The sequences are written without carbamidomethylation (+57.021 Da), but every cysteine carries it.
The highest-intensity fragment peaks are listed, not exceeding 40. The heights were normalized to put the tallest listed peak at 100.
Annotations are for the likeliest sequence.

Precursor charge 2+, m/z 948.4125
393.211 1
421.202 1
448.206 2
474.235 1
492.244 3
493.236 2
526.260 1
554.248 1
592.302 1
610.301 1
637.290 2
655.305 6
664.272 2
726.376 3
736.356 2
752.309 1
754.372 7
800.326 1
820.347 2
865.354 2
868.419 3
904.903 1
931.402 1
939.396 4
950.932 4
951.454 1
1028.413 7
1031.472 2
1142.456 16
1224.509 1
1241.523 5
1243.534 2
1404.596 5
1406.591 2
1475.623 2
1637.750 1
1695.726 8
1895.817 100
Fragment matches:
448.206 → y4
664.272 → y6 +SE
865.354 → y8 +NS
1028.413 → y9 +Y
1142.456 → y10 +N
1241.523 → y11 +V
1404.596 → y12 +Y
1475.623 → y13 +A
1695.726 → y15 +GY
904.903 → y16^2+ +L
421.202 → b4
492.244 → b5 +A
655.305 → b6 +Y
754.372 → b7 +V
868.419 → b8 +N
1031.472 → b9 +Y
1224.509 → y11-17
474.235 → b5-18
637.290 → b6-18
736.356 → b7-18
393.211 → a4
726.376 → a7
939.396 → precursor-18^2+
1895.817 → precursor
Candidates, best first:
1. SLGYAYVNYNSSEDGEK - 99%
Modified residues: none; Formula: C82H118N20O32; Explained intensity: 89%; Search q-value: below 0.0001; Protein match: Polyadenylate-binding protein (PDIGIT_LOCUS3702, A0A9W4U8A2); Organism: Periconia digitata; Stretches of unproven order: G3-Y4, N10-S11, S12-E13, D14-K17

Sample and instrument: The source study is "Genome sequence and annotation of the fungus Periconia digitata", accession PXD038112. The sample was taken from Periconia digitata. Recorded for this sample: strain: Y3 (CNCM I-4278); material: mycelium. The digestion used trypsin. The measurements were made on timsTOF Pro.